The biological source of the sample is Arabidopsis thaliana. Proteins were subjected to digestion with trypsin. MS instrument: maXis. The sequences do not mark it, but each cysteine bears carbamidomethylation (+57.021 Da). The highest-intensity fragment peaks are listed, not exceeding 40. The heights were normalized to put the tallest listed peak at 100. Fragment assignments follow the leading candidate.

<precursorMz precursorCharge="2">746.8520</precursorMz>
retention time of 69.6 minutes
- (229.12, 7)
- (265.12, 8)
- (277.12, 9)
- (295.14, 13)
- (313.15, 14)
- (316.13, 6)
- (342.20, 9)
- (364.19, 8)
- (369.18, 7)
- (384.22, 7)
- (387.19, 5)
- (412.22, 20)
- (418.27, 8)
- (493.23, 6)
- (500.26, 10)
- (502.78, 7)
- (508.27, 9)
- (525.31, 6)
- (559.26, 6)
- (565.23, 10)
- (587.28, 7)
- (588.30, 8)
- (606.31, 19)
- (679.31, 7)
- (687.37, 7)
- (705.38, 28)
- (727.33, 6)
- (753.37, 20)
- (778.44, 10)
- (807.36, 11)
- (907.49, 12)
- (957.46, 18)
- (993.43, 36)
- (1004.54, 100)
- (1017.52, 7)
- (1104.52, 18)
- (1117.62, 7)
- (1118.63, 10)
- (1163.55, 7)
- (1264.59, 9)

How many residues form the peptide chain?
It contains 13 residues.

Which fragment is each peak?
y5+ (565.23); y7+ (807.36); y8+ (993.43); y10+ (1163.55); y11+ (1264.59); b2+ (229.12); b4+ (387.19); b5+ (500.26); b4-H2O+ (369.18)

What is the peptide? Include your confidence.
{"DLTGLWEIDMDGK": "99%"}

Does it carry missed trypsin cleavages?
None were missed.